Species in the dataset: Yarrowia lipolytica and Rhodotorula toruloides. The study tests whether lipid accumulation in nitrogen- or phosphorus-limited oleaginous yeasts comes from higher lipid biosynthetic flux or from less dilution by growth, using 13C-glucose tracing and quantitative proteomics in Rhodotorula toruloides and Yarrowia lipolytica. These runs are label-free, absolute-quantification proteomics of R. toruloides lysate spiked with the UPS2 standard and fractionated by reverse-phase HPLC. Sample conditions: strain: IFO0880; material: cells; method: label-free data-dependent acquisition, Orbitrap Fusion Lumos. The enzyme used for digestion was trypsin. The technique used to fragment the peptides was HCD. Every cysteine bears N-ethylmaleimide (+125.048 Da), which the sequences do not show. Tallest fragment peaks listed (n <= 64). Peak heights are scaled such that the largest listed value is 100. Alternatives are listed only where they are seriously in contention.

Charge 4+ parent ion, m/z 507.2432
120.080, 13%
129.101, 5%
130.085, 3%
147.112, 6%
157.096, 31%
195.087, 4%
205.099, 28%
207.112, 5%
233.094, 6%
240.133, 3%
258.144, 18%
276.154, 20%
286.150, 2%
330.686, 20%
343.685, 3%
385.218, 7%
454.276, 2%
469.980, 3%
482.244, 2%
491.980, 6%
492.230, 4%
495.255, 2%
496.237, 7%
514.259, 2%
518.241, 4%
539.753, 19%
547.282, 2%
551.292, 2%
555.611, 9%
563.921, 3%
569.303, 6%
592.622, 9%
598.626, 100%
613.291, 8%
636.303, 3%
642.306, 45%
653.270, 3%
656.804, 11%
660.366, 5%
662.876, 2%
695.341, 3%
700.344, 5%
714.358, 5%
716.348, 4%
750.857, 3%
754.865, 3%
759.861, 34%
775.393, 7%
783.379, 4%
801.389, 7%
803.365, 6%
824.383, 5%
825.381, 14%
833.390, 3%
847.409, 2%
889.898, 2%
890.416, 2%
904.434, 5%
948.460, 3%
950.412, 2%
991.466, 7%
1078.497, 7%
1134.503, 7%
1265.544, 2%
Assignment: TMERPVSFSSEDIRDEK
Posterior probability: 99%
Modifications: none
Elemental formula: C84H136N24O32S
Monoisotopic mass: 2024.9473 Da
Error: -1.8 ppm
Share of listed intensity explained: 67%
Bond coverage: 14 of 16
Cleavage: one end was not made by the enzyme
Residues the ladder does not order: P5-V6, R14-D15
Assignments:
- y15³⁺, 598.626
- y16³⁺, 642.306
- a2, 205.099
- y5²⁺, 330.686
- y2, 276.154
- y9²⁺, 539.753
- y2-H2O, 258.144
- imm. F, 120.080
- y11²⁺, 656.804
- y14³⁺, 555.611
- y10²⁺, 613.291
- y8²⁺, 496.237
- DIR internal, 385.218
- b7, 801.389
- y8, 991.466
- y6, 775.393
- y9, 1078.497
- b2, 233.094
- y1, 147.112
- y1-H2O, 129.101
- y5, 660.366
- y7, 904.434
- b6, 714.358
- b7-H2O, 783.379
- b4, 518.241
- y13²⁺, 754.865
- y1-NH3, 130.085
- b8, 948.460
- y4, 547.282
- ER internal, 286.150
- EDIR internal, 514.259